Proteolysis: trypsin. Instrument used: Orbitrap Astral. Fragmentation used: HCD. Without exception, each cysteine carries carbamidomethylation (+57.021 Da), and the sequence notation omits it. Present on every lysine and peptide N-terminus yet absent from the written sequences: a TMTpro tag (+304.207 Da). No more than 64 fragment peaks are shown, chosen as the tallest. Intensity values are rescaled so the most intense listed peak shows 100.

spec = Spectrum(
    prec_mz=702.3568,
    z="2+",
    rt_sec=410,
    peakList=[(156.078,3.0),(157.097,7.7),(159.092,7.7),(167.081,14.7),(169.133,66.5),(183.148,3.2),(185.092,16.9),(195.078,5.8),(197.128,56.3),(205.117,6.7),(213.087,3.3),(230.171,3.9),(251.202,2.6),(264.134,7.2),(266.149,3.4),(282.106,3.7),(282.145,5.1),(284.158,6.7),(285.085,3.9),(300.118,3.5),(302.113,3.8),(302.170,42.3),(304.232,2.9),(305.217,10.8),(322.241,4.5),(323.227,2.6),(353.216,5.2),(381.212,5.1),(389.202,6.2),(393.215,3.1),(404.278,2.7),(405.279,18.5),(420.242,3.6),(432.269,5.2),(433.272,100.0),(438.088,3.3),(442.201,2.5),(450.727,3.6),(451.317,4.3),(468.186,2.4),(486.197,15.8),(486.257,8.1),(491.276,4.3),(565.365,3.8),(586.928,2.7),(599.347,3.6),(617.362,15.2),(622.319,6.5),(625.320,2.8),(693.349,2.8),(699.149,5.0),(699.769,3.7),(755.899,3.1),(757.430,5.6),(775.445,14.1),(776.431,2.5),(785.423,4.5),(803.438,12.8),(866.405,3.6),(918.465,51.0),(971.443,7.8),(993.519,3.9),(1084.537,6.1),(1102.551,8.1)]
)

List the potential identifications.
QPSWDPSPVS (99%)

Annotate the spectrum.
157.097 internal-PS-CO | 159.092 W immonium | 167.081 internal-PS-H2O | 169.133 internal-PV-CO | 185.092 internal-PS | 197.128 internal-PV | 205.117 y2+ | 213.087 internal-DP | 264.134 internal-PSP-H2O | 282.106 internal-DPS-H2O | 282.145 internal-PSP | 284.158 y3-H2O+ | 300.118 internal-DPS | 302.113 internal-WD | 302.170 y3+ | 305.217 intact tag | 381.212 internal-PSPV | 389.202 y4+ | 405.279 a1+ | 433.272 b1+ | 486.197 internal-PSWD | 486.257 y5+ | 599.347 b3-H2O+ | 617.362 b3+ | 693.349 precursor-H2O++ | 775.445 a4+ | 785.423 b4-H2O+ | 803.438 b4+ | 918.465 b5+ | 971.443 y9+ | 1084.537 b7-H2O+ | 1102.551 b7+